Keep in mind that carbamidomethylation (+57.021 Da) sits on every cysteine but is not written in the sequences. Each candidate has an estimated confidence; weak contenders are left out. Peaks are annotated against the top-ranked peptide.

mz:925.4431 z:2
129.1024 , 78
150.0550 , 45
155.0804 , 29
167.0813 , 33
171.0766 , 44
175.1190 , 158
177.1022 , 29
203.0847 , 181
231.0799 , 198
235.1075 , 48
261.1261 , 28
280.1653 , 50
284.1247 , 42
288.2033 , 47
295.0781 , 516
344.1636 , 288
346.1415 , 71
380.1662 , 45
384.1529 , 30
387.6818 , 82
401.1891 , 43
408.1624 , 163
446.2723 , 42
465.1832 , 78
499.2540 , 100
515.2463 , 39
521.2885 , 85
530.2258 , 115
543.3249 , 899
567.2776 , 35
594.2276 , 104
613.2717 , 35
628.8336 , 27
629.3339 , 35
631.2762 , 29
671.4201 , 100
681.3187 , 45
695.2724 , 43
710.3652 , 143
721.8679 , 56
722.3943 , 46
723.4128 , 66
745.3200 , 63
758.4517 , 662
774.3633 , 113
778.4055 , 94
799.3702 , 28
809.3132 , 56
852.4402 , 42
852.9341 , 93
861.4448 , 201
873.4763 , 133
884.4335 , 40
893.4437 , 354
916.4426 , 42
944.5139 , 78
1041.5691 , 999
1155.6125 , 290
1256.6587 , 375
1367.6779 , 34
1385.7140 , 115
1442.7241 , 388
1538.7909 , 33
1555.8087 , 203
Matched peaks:
155.0804 → int(PG)
175.1190 → y1+
231.0799 → b2-CH4SO+
261.1261 → int(M(+15.99)L)
284.1247 → int(PAD)
288.2033 → y2+
295.0781 → b2+
344.1636 → b3-CH4SO+
380.1662 → a3+
408.1624 → b3+
446.2723 → y4+
465.1832 → b4+
499.2540 → int(PADSK)
521.2885 → y10++
530.2258 → b5-CH4SO+
543.3249 → y5+
594.2276 → b5+
628.8336 → y12++
629.3339 → y12++ isotope
631.2762 → b6-CH4SO+
671.4201 → y6+
695.2724 → b6+
721.8679 → y14++
745.3200 → b7-CH4SO+
758.4517 → y7+
778.4055 → y15++
809.3132 → b7+
873.4763 → y8+
893.4437 → precursor-CH4SO++
916.4426 → precursor-H2O++
944.5139 → y9+
1041.5691 → y10+
1155.6125 → y11+
1256.6587 → y12+
1385.7140 → y13+
1442.7241 → y14+
1538.7909 → y15-NH3+
1555.8087 → y15+
Suggested sequence: M(+15.99)M(+15.99)LGETNPADSKPGTIR
Estimated confidence: 99%
Modified residues: oxidation on M1 and oxidation on M2
Formula: C75H128N22O28S2
Calculated mass: 1848.8710 Da
Precursor error: +0.4 ppm
Matched intensity: 81%
Bond coverage: 14 of 16
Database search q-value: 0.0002
Precursor neutral mass: 1848.872 Da
Stretches of unproven order: G14-T15

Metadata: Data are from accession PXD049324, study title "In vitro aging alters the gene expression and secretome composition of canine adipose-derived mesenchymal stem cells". The material is from Canis lupus familiaris. Sample details: strain: adipose-derived mesenchymal stem cells; material: secretome (conditioned culture medium); health: healthy donor; medium: serum-free DMEM low glucose, 48 h; extract: TCA/deoxycholate protein precipitation, trypsin digest. Protease: trypsin. The instrument was Q Exactive Plus.